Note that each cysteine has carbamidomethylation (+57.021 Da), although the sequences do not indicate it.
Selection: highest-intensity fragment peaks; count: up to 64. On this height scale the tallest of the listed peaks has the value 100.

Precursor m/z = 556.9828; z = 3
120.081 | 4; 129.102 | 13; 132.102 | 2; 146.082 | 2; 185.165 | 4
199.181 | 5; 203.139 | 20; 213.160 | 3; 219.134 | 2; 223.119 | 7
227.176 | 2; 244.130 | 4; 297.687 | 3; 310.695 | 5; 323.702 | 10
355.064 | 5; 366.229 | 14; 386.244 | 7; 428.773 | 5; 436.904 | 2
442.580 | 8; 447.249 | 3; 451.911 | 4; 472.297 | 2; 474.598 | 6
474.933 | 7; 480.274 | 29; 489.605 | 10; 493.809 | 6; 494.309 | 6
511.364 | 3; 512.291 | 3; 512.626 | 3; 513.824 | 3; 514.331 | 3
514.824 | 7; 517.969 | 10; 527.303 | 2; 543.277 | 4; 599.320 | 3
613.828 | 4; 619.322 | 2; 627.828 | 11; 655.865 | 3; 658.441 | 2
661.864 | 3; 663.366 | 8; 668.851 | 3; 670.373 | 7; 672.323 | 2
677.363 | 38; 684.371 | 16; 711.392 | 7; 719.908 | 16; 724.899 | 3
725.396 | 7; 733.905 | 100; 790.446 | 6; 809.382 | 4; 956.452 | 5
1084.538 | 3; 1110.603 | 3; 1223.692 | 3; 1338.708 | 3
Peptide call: KDLGEEHFKGLVLIA, almost certain
Chemical formula: C77H125N19O22; Calculated mass: 1667.9247 Da; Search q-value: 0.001; Protein match: Albumin (ALB, P02769); Location: 36-50; Precursor neutral mass: 1667.927 Da; Order not shown by the fragments: K1-D2, L3-E5, G10-L11
Peak assignments: 733.905 b13++, 677.363 b12++, 203.139 y2, 627.828 b11++, 725.396 b13-NH3++, 790.446 b14++, 956.452 b8, 199.181 internal LI-CO, 809.382 b7, 244.130 b2, 185.165 internal LV-CO, 543.277 b5, 120.081 imm(F), 668.851 b12-NH3++, 724.899 b13-H2O++, 213.160 internal LV, 1084.538 b9, 227.176 internal LI, 672.323 b6, 619.322 b11-NH3++

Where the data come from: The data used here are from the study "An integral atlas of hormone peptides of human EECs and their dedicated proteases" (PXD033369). Species: Homo sapiens. The sample: genotype: CPE knockout. There was no protease digestion in this experiment. The measurements were made on Orbitrap Exploris 480.